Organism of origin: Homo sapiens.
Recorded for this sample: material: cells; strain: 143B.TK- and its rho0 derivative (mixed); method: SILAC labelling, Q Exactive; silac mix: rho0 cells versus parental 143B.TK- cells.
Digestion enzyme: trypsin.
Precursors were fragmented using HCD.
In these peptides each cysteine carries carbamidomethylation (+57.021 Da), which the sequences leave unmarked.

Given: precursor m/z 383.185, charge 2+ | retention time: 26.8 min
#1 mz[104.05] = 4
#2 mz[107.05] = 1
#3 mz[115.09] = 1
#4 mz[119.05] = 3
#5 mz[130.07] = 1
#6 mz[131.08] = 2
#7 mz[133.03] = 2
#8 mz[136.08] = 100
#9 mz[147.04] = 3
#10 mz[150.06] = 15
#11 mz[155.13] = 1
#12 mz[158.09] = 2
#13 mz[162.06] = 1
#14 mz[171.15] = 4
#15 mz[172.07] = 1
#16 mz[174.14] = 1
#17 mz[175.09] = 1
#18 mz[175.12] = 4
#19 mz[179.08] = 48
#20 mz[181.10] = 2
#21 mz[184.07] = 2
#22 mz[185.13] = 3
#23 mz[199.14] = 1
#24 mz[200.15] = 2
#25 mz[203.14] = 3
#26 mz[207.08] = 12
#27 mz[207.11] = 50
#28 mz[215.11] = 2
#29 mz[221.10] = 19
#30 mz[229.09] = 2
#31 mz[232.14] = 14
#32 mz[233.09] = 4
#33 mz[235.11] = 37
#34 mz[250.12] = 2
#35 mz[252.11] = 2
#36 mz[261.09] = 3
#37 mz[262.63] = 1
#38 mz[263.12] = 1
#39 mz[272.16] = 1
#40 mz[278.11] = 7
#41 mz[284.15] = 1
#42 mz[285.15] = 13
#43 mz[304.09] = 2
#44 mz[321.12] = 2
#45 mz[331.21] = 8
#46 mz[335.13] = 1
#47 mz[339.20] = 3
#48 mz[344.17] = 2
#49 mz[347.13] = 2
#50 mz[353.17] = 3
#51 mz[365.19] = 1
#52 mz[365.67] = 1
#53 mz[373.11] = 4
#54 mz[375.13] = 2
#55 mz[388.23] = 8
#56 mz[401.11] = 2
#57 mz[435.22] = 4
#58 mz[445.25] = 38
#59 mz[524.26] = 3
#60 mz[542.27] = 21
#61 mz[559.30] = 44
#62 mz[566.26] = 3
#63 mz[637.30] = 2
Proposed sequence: (carb)-YNGGVGR [high]
Modified residues: carbamylation on the N-terminus
Elemental formula: C31H48N12O11
Theoretical neutral mass: 764.3566 Da
Explained intensity: 57%
Bond coverage: 6 of 6
Organism: Homo sapiens
Precursor neutral mass: 764.355 Da
Stretches of unproven order: none
Interpreted peaks: 136.08: imm(Y) | 158.09: y1-NH3 | 172.07: int(NG) | 175.12: y1 | 179.08: a1 | 207.08: b1 | 215.11: y2-NH3 | 229.09: int(NGG) | 232.14: y2 | 304.09: b2-NH3 | 321.12: b2 | 331.21: y3 | 388.23: y4 | 445.25: y5 | 542.27: y6-NH3 | 559.30: y6